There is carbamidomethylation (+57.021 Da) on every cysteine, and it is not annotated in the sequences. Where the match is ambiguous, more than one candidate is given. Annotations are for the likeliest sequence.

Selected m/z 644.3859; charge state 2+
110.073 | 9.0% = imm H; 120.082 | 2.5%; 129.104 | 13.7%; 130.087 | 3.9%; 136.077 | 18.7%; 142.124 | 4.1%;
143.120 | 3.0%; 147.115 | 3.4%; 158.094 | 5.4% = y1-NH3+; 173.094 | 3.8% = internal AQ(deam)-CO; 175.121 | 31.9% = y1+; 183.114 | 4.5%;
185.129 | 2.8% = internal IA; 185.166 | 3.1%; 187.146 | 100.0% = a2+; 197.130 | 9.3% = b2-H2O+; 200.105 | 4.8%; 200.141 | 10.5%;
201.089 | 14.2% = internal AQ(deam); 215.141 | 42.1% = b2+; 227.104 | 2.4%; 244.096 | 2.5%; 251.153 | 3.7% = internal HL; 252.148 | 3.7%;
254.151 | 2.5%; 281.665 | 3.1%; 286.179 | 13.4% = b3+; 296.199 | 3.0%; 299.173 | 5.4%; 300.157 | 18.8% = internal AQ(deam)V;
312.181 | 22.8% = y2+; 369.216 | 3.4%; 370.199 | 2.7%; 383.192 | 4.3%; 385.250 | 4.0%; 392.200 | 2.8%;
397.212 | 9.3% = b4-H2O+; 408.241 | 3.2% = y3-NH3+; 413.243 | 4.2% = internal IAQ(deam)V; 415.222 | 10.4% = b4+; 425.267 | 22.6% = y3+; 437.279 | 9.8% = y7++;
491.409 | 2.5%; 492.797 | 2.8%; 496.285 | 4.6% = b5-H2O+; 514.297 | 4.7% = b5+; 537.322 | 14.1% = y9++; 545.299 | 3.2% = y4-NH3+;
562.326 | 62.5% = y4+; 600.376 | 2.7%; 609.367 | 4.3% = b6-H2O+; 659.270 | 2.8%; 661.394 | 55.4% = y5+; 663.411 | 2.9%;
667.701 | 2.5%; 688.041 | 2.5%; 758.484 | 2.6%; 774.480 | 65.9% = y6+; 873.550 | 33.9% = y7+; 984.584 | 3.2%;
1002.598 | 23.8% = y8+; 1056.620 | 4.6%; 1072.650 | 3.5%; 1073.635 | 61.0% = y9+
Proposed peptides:
#1 TIAQ(deam)VLVHLHR (99%)
Modified residues: deamidation on Q4 | Molecular formula: C58H98N18O15 | Bond coverage: 9 of 10 | From protein: Gamma-soluble NSF attachment protein (NAPG, Q99747) | Residues: 197-207 | Organism: Homo sapiens | Neutral mass: 1286.757 Da | Residues the ladder does not order: T1-I2

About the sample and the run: The sample originates from Homo sapiens. Digested with trypsin. These are HCD spectra.